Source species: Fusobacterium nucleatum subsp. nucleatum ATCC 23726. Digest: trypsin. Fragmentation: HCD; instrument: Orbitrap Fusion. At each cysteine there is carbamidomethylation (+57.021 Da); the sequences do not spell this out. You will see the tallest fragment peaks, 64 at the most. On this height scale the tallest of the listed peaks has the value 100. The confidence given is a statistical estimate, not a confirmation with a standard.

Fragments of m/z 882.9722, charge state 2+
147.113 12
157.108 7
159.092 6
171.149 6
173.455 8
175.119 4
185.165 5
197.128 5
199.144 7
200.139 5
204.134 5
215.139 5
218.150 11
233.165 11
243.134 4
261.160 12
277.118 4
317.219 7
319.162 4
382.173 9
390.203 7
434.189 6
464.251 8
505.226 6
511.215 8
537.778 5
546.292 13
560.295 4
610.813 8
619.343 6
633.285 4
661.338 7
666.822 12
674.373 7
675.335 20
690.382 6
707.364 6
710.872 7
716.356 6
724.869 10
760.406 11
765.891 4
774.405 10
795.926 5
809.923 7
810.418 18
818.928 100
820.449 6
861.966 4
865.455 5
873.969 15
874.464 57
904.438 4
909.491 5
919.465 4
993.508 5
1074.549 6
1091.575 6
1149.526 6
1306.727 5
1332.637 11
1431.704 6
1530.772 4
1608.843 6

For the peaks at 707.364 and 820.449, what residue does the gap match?
The gap equals 113.085 and corresponds to leucine or isoleucine (L/I), which has a residue mass of 113.084.

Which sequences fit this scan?
RNAFAFLRDEEVVAK (confidence 99%)

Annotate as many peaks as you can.
147.113: y1 | 171.149: internal VV-CO | 199.144: internal VV | 200.139: y2-H2O | 218.150: y2 | 233.165: internal FL-CO | 261.160: internal FL | 317.219: y3 | 464.251: y8-H2O++ | 537.778: b9-NH3++ | 546.292: b9++ | 560.295: b5 | 610.813: b10++ | 666.822: b11-NH3++ | 674.373: y6 | 675.335: b11++ | 707.364: b6 | 716.356: b12-NH3++ | 724.869: b12++ | 765.891: b13-NH3++ | 774.405: b13++ | 795.926: y14-H2O++ | 809.923: b14++ | 820.449: b7 | 873.969: precursor-H2O++ | 874.464: precursor-NH3++ | 1074.549: b9-NH3 | 1091.575: b9 | 1332.637: b11-NH3 | 1431.704: b12-NH3 | 1530.772: b13-NH3 | 1608.843: y14

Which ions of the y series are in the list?
y1, y2, y3, y6 and y14.

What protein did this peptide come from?
Large ribosomal subunit protein bL17 (rplQ, Q8RE45), residues 64 to 78.